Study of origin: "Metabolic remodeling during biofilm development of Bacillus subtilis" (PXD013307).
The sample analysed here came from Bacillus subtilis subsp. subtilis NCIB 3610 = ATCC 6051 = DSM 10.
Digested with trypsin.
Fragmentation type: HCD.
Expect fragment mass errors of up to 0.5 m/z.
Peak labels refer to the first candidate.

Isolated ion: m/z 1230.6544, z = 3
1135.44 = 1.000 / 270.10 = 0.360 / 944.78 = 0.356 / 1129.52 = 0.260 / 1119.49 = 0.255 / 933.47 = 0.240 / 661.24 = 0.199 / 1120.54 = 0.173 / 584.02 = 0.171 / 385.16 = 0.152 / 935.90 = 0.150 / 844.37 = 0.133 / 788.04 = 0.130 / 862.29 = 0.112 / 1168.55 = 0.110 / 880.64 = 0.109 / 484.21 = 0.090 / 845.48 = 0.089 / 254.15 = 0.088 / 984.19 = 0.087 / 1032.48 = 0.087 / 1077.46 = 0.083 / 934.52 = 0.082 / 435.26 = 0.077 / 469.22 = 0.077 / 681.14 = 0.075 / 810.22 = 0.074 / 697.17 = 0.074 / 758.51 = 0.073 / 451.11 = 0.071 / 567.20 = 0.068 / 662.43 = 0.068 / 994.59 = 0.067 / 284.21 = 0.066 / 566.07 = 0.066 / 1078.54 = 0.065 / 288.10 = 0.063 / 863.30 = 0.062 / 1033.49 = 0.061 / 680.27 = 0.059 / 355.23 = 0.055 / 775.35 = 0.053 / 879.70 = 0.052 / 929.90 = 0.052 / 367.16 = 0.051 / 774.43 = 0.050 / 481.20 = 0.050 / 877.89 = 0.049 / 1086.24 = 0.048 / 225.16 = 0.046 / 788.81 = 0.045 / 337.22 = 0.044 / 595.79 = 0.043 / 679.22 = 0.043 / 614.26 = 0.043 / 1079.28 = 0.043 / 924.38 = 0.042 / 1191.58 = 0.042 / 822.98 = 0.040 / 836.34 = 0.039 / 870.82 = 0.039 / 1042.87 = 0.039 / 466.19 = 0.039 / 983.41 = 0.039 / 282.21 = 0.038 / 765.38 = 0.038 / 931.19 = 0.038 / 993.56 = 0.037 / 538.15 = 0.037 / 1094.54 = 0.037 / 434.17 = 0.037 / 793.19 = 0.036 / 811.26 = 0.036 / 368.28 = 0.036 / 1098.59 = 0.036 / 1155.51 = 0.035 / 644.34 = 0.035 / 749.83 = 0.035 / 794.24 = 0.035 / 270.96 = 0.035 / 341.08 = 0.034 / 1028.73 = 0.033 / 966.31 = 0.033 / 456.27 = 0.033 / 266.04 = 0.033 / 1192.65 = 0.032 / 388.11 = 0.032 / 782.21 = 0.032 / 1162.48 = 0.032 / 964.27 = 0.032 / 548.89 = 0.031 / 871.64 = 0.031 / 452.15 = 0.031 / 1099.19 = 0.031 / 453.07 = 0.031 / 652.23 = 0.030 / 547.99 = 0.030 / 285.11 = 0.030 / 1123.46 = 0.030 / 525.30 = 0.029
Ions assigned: 435.26: y3, 661.24: y5, 775.35: y6, 862.29: y7, 933.47: y8, 1032.48: y9, 1119.49: y10, 385.16: b4, 484.21: b5, 844.37: y7-H2O, 270.10: y2-H2O or b3-H2O, 662.43: y5 iso1, 845.48: y7-H2O iso1, 863.30: y7 iso1, 934.52: y8 iso1, 1033.49: y9 iso1, 1120.54: y10 iso1
Candidates:
- STVPVGTNDLINGLITEHLAEPVSISVASNPEFLR: 98%
Modified residues: none | Elemental formula: C163H265N43O54 | Error: +2.8 ppm | Intensity explained: 29% | Bonds covered: 9 of 34 | From protein: UDP-glucose 6-dehydrogenase YwqF (ywqF, P96718)